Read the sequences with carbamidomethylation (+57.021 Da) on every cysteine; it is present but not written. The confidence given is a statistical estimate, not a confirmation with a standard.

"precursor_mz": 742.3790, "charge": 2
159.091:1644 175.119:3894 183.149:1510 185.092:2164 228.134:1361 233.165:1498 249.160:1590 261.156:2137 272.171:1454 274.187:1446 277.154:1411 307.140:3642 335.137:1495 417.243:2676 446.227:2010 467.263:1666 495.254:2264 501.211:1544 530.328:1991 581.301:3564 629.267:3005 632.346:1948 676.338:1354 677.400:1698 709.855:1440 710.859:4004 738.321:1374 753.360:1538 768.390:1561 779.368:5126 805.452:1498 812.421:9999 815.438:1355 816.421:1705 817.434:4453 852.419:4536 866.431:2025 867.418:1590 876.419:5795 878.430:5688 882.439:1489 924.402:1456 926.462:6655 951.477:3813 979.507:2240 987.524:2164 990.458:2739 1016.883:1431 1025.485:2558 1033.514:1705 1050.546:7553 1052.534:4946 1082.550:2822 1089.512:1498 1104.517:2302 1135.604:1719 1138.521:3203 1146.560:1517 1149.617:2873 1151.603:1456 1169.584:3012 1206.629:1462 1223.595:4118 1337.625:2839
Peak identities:
y9 1050.55
b12 1223.60
a4 307.14
y10 1149.62
b13 1337.63
y8 979.51
y2 261.16
y7 866.43
y9-NH3 1033.51
y6 753.36
b4 335.14
y12-H2O(2+) 676.34
Best candidate: GGGYVALLQNIDNK with a sodium ion in place of a proton (+21.982 Da); the site is not settled 85%; or FPSVTVGVDGSVYR as its M+1 isotope 5%
Source protein: Uncharacterized protein (g.25370, A0A1B6FE22) | Residues: 259-272

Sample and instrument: Sample conditions: organism: Cuerna striata; material: spermatostyles (pooled from several males); extract: SDS-PAGE gel slice, in-gel tryptic digest; fraction: gel slice 2. Proteolysis: trypsin. Measurements were performed with Orbitrap Fusion Lumos as the instrument.